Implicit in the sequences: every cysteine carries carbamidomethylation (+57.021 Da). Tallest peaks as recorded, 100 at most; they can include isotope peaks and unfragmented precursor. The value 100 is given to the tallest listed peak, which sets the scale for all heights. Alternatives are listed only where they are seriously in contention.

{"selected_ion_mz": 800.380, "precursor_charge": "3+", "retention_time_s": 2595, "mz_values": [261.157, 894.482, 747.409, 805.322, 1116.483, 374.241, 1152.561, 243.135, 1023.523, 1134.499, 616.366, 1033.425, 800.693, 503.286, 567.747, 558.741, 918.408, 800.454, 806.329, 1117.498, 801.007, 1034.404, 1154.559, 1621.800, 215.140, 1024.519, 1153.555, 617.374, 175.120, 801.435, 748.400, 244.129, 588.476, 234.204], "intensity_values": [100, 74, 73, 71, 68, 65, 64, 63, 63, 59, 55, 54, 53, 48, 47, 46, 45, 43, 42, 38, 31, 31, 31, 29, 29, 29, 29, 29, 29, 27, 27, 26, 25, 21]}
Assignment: DSSKEEEIDTLEEFMLEINK [99%]
Chemical formula: C102H163N23O41S; Theoretical neutral mass: 2398.1098 Da; Cleavages seen: 12 of 19; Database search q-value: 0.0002; Measured neutral mass: 2398.118 Da; Order taken from the database: D1-E7, N19-K20
Fragment annotation: 261.157 y2, 894.482 y7, 747.409 y6, 805.322 b7, 1116.483 b10-H2O, 374.241 y3, 1152.561 y9, 243.135 EI internal, 1023.523 y8, 1134.499 b10, 616.366 y5, 1033.425 b9, 503.286 y4, 567.747 b10²⁺, 558.741 b10-H2O²⁺, 918.408 b8, 806.329 b7 13C, 1154.559 y9 13C2, 215.140 TL internal, 1024.519 y8 13C, 1153.555 y9 13C, 617.374 y5 13C, 244.129 y2-NH3

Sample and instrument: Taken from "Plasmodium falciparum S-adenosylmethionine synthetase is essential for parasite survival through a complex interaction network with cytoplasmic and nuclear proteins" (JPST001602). Sample details: organism: Plasmodium falciparum; strain: NF54; extract: streptavidin pull-down of biotinylated proteins; method: nanoLC-MS/MS Orbitrap Exploris 480 DDA positive mode. Protease: trypsin. Note that fragmentation was by HCD.